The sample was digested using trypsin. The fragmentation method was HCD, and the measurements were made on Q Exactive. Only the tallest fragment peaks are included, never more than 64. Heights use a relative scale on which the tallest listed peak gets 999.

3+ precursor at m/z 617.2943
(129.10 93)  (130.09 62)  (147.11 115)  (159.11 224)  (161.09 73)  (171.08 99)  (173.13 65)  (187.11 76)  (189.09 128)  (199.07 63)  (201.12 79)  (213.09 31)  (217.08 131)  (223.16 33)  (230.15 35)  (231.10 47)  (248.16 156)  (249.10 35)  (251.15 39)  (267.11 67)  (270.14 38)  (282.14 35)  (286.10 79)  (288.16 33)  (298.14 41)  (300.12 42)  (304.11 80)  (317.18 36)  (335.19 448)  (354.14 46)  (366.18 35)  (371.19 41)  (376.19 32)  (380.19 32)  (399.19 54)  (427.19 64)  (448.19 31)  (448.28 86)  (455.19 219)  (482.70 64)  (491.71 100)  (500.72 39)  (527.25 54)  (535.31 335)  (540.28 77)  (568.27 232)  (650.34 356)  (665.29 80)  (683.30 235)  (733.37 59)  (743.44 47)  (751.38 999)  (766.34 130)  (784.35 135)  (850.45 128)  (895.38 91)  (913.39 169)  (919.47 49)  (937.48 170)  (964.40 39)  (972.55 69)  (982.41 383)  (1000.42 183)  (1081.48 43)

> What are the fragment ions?
y1-H2O: 129.10
y1-NH3: 130.09
y1: 147.11
SV-CO internal: 159.11
a2: 161.09
b2-H2O: 171.08
VT-CO internal: 173.13
SV internal: 187.11
b2: 189.09
SE-H2O internal: 199.07
VT internal: 201.12
TE-H2O internal: 213.09
SE internal: 217.08
HI-CO internal: 223.16
y2-H2O: 230.15
TE internal: 231.10
y2: 248.16
EH-H2O internal: 249.10
HI internal: 251.15
EH internal: 267.11
SVT-H2O internal: 270.14
TDS-H2O internal: 286.10
SVT internal: 288.16
b3-H2O: 300.12
TDS internal: 304.11
y3-H2O: 317.18
y3: 335.19
SEH internal: 354.14
HID internal: 366.18
y7++: 376.19
EHI internal: 380.19
a4: 427.19
b8-H2O++: 448.19
y4: 448.28
b4: 455.19
b9-H2O++: 491.71
b9++: 500.72
y5: 535.31
a5: 540.28
b5: 568.27
y6: 650.34
b6-H2O: 665.29
b6: 683.30
y7-H2O: 733.37
y7: 751.38
b7-H2O: 766.34
b7: 784.35
y8: 850.45
b8-H2O: 895.38
b8: 913.39
y9-H2O: 919.47
y9: 937.48
b9-H2O: 982.41
b9: 1000.42
b10-H2O: 1081.48

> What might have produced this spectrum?
TSEHIDTESVTDSISTK (0.99)

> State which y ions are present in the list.
y1, y2, y3, y4, y5, y6, y7, y8 and y9.

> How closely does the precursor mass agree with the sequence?
The theoretical value, m/z 617.2936, yields a relative error of +1.2 ppm.

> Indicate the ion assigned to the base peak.
The identity of the m/z 751.38 peak is y7: the last 7 residues (TDSISTK), charge 1+.